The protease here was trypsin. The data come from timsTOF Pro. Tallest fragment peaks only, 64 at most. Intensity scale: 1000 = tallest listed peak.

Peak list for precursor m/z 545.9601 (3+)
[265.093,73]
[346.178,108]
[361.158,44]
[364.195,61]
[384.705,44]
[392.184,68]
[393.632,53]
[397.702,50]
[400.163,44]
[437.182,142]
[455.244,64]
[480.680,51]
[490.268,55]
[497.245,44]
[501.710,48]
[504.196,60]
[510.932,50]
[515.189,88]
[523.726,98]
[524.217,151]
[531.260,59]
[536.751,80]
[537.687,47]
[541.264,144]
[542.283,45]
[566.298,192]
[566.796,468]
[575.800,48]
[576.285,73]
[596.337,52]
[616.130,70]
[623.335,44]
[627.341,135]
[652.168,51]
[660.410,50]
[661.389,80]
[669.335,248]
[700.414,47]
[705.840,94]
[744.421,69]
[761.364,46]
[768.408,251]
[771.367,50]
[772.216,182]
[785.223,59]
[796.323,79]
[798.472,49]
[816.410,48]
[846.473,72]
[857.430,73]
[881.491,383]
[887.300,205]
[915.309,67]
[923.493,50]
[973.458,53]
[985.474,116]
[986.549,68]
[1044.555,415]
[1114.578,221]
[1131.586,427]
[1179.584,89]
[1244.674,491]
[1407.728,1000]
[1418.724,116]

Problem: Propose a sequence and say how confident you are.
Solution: {"DLYLSYLVQHEQK": "probable"}

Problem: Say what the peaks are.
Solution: a3 364.195, y6++ 384.705, b3 392.184, y9++ 566.298, y5 669.335, y6 768.408, y7 881.491, y8 1044.555, y9 1131.586, y10 1244.674, y11 1407.728